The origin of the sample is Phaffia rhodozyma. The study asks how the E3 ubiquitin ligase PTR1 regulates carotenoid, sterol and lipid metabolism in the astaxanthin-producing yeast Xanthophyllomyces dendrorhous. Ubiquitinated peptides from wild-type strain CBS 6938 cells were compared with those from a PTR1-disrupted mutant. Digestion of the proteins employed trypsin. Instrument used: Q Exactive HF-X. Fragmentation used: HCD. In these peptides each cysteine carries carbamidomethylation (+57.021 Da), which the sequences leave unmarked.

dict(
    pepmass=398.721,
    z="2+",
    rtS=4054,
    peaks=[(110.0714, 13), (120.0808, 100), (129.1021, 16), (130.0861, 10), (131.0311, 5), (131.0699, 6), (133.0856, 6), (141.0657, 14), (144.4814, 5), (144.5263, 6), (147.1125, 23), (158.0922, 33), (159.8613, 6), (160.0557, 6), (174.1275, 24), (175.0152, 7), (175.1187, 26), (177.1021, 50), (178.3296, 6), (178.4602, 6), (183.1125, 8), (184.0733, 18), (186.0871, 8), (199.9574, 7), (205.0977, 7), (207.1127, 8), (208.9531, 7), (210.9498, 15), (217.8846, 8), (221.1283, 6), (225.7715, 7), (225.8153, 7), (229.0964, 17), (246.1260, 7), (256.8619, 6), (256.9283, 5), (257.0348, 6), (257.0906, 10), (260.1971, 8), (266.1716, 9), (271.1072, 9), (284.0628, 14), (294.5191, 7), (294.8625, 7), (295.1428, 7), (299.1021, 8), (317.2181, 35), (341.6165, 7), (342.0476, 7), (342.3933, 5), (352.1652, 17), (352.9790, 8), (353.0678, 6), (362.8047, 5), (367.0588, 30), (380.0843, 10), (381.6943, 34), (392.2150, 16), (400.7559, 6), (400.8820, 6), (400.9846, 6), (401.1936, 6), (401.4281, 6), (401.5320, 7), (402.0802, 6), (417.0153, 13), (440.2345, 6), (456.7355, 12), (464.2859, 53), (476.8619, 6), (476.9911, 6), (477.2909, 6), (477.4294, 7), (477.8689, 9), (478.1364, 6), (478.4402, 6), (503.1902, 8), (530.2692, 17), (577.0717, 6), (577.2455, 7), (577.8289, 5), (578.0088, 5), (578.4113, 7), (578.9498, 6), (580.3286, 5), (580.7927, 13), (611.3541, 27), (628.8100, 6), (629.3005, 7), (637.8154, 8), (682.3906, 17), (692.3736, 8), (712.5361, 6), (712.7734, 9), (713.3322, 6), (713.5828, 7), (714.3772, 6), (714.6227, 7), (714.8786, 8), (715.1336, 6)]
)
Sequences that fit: {"NAFFGLK": "99%"}
Formula: C39H57N9O9
Share of listed intensity explained: 30%
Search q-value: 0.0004
Protein: UDP-N-acetylglucosamine diphosphorylase (A0A0F7SUD9)
Location: 187-193
Taxon: Phaffia rhodozyma
Precursor neutral mass: 795.427 Da
Labelled peaks:
y1: 147.1125
y2: 260.1971
y3: 317.2181
y4: 464.2859
y5: 611.3541
y6: 682.3906
b2: 186.0871
y1-H2O: 129.1021
y1-NH3: 130.0861
a2: 158.0922
int FFG: 352.1652
F immonium: 120.0808